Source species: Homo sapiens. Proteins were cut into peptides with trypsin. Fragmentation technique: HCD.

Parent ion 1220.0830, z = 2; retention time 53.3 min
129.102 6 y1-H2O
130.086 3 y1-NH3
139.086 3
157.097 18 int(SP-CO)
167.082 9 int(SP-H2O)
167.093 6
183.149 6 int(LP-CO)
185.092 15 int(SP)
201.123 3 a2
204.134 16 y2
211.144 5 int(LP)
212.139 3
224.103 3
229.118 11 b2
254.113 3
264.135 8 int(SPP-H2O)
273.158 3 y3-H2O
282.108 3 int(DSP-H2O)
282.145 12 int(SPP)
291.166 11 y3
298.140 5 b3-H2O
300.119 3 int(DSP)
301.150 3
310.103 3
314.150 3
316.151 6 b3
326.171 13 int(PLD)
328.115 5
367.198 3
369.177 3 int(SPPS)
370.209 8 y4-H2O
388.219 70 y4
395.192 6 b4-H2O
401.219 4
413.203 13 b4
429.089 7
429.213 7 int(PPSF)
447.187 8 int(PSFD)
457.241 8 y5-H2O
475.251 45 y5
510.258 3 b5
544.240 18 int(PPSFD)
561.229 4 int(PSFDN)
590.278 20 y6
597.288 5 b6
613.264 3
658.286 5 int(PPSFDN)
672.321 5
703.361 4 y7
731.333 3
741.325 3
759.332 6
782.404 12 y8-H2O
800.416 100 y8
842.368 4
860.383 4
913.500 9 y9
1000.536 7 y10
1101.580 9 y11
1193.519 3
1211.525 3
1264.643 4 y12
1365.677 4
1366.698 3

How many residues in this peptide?
The peptide has 23 residues.

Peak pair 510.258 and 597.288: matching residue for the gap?
The residue mass of serine (S) is 87.032, which matches the gap of 87.030.

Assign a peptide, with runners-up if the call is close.
LDSPPSFDNTTYTSLPLDSPSGK
Reliability: 99%